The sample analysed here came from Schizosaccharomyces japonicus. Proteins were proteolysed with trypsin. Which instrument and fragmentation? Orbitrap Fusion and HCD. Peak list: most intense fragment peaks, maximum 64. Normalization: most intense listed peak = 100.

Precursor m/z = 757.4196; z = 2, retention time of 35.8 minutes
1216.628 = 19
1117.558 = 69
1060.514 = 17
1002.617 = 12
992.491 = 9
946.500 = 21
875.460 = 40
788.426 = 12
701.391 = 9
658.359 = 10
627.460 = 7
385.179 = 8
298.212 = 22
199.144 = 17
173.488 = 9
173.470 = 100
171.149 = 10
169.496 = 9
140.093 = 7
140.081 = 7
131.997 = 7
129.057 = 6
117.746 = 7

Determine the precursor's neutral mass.
The value is 1512.825 Da, the product of (m/z − 1.00728) and 2.

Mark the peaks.
701.39 = y6; 788.43 = y7 +S; 875.46 = y8 +S; 946.50 = y9 +A; 1117.56 = y11 +GN; 1216.63 = y12 +V; 658.36 = y13++ +V; 199.14 = b2 +VV; 298.21 = b3 +V; 171.15 = a2

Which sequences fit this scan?
VVVVGNASSANDIIR 0.99

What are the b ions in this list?
b2 and b3.

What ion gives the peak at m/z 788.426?
m/z 788.426, ion y7, the last 7 residues (SANDIIR), charge 1+.

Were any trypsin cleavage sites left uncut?
None were missed.